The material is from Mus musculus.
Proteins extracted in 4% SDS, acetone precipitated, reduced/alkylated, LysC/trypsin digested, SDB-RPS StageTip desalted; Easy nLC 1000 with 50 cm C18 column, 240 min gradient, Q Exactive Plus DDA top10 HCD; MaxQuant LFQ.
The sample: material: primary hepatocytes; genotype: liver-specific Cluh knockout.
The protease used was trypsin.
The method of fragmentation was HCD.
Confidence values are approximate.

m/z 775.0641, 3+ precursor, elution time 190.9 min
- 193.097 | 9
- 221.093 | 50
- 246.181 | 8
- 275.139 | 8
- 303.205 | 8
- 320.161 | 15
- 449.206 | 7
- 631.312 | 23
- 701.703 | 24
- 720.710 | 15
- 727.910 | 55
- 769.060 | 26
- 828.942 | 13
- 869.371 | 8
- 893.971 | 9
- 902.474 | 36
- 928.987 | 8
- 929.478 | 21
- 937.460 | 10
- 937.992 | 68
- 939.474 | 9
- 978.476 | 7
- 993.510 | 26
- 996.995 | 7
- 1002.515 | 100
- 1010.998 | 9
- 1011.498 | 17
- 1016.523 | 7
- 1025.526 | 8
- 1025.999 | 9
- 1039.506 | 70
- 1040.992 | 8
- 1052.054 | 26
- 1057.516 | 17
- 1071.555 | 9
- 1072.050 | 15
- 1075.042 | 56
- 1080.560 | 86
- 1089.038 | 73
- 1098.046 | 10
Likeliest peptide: YGVEAFSDSLRREISYFGVK [about even]; else YGVEAFSDSLRRELSYFGVK [about even]
Measured neutral mass: 2322.170 Da
Fragment matches (best match): 246.181 y2, 303.205 y3, 727.910 y12 2+, 828.942 y14 2+, 902.474 y15 2+, 937.992 y16 2+, 1002.515 y17 2+, 1052.054 y18 2+, 701.703 y18 3+, 1080.560 y19 2+, 720.710 y19 3+, 221.093 b2, 320.161 b3, 449.206 b4, 869.371 b8, 937.460 b16 2+, 1010.998 b17 2+, 1039.506 b18 2+, 1089.038 b19 2+, 893.971 y15-NH3 2+, 928.987 y16-H2O 2+, 929.478 y16-NH3 2+, 993.510 y17-H2O 2+, 1071.555 y19-H2O 2+, 1072.050 y19-NH3 2+, 193.097 a2, 769.060 precursor-H2O 3+, 1011.498 b17 2+ isotope